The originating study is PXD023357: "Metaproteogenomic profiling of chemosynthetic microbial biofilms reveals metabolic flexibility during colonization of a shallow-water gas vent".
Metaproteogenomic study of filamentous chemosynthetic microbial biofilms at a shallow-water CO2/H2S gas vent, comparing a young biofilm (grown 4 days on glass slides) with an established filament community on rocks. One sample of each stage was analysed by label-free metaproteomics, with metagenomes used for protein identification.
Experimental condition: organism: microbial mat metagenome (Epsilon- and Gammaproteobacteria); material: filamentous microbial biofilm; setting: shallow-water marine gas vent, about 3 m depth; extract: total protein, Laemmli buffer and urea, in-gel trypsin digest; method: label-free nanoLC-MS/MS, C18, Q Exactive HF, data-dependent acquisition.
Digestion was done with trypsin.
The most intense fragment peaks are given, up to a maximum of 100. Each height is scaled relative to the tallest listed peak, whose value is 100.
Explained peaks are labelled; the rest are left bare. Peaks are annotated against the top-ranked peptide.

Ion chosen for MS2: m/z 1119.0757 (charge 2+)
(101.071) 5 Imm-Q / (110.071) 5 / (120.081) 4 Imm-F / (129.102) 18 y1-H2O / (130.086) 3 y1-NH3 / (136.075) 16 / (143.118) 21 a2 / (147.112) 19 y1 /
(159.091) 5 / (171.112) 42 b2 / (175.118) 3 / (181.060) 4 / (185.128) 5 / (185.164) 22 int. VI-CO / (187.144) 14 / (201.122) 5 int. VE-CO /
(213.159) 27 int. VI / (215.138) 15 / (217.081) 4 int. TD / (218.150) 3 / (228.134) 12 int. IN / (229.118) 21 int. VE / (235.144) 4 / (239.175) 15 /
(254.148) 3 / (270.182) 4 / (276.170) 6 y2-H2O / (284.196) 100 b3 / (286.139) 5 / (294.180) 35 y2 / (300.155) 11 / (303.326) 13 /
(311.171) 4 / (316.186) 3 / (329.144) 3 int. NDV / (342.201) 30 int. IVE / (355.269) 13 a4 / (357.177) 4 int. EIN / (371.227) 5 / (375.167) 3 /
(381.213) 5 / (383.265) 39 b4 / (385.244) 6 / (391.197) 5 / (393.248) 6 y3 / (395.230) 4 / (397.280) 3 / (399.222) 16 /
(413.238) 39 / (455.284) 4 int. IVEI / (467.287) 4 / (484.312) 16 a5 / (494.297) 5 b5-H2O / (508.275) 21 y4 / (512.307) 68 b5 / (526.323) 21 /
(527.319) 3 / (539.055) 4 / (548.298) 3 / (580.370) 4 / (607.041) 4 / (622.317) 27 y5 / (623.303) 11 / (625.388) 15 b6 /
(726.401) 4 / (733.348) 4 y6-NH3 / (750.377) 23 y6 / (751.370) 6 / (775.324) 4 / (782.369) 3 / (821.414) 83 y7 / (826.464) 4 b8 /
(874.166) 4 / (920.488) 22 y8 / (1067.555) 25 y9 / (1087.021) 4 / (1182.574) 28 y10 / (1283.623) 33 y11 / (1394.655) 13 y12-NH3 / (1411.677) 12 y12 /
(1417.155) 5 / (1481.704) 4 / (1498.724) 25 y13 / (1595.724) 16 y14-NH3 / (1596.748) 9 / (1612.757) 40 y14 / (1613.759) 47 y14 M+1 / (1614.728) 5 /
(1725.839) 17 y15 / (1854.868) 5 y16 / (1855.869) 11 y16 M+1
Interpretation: AVIVEINSQTDFVAQNDVFK 99%
Formula: C100H157N25O33
Theoretical neutral mass: 2236.1376 Da
Error: -0.3 ppm
Explained intensity: 76%
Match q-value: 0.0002
Precursor neutral mass: 2236.137 Da
Stretches of unproven order: A1-V2